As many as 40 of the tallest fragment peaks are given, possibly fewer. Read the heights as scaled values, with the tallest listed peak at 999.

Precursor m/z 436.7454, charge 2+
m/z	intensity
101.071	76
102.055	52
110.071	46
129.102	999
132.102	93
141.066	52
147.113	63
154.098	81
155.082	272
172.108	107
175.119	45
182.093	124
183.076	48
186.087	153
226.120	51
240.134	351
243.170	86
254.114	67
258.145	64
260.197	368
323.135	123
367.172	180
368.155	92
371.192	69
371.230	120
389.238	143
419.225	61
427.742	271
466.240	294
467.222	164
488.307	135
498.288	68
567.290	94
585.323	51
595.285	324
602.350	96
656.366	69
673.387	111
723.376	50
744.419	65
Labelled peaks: y1 132.102; y2 260.197; y3 389.238; y4 488.307; y5 602.350; y6 673.387; y7 744.419; y2-NH3 243.170; y3-H2O 371.230; y5-NH3 585.323; y6-NH3 656.366; b2-H2O 182.093; b2-NH3 183.076; b3-NH3 254.114; b4-H2O 367.172; b4-NH3 368.155; b5-H2O 466.240; b5-NH3 467.222; b6-H2O 595.285; b7-H2O 723.376; a1 101.071; a2 172.108; p-H2O 2+ 427.742; internal AN 186.087; internal EK-H2O 240.134; internal EK 258.145; immonium E 102.055
Ranking:
#1 QAANVEKL: high, 99%
Modified residues: none | Calculated mass: 871.4763 Da | Precursor error: -0.1 ppm | Share of listed intensity explained: 65% | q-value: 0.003 | Protein match: Cold-shock protein (GXM18_07700, A0ABX6J5K1) | Organism: Blautia producta | Precursor neutral mass: 871.476 Da | Peptide ends: one end was not made by the enzyme

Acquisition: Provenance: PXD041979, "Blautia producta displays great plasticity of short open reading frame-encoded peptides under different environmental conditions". Species sampled: Blautia producta ATCC 27340 = DSM 2950. Conditions of this sample: strain: DSM 2950; genome: CP039126; material: cells; time: exponential phase; medium: YCFA; extract: low-molecular-weight fraction, basic depletion (ACN/TEAB). The enzyme used for digestion was trypsin. How were the ions fragmented? By HCD.